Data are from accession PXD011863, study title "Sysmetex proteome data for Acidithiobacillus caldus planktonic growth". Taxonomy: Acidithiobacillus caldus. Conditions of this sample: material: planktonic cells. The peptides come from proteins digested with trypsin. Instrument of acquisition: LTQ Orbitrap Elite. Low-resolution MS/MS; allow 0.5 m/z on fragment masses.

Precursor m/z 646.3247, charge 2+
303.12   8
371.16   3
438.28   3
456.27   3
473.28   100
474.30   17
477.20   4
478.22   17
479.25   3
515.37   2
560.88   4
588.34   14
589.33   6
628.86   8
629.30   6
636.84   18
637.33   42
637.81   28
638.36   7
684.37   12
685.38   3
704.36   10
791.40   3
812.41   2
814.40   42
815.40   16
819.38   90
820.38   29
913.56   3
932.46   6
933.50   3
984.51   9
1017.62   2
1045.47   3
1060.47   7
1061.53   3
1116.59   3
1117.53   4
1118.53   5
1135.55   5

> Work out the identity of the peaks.
473.28 is y4 | 588.34 is y5 +D | 814.40 is y7 +PE | 478.22 is b4 | 704.36 is b6 +PE | 819.38 is b7 +D | 932.46 is b8 +L | 1060.47 is b9 +Q | 1117.53 is b10 +G | 456.27 is y4-NH3 | 1116.59 is y9-NH3 | 791.40 is a7 | 637.33 is prec-H2O²⁺ | 474.30 is y4 M+1 | 479.25 is b4 M+1 | 589.33 is y5 M+1 | 815.40 is y7 M+1 | 820.38 is b7 M+1 | 933.50 is b8 M+1 | 1061.53 is b9 M+1

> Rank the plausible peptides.
SAYRPEDLQGR 99%

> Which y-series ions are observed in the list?
y4, y5 and y7.